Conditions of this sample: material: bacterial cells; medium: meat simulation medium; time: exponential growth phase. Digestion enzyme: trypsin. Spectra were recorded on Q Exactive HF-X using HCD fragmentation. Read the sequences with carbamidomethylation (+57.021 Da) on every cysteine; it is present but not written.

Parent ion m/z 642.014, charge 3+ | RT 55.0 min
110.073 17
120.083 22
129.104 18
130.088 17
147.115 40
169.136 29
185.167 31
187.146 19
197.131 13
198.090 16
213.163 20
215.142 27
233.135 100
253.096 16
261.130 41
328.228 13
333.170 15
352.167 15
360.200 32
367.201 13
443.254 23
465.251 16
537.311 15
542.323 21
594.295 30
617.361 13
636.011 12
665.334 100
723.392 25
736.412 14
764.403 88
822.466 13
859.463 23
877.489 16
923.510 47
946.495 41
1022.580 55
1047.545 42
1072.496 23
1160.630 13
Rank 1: HDVIEAVLTSNQEDLIK (very strong, 99%)
Elemental formula: C83H138N22O30
Calculated mass: 1922.9949 Da
Taxon: Carnobacterium divergens
Stretches of unproven order: H1-D2, N11-Q12, E13-D14
Ions assigned: imm H 110.073, y1-H2O 129.104, y1-NH3 130.088, y1 147.115, internal VI-CO 185.167, y3²⁺ 187.146, internal LT-H2O 197.131, internal VI 213.163, internal LT 215.142, b2 253.096, b6²⁺ 333.170, b3 352.167, b4 465.251, b5 594.295, y5 617.361, parent-H2O³⁺ 636.011, b6 665.334, a7 736.412, b7 764.403, y7 859.463, b8 877.489, y8 946.495, y9 1047.545, y10 1160.630
Further peaks fit a co-eluting peptide: M[Oxidation]IVTVWGLGYK, 2+, precursor 641.85. Ions: b2 261.130, b3 360.200, y3 367.201, y5 537.311, y6 723.392, y7 822.466, y8 923.510, y9 1022.580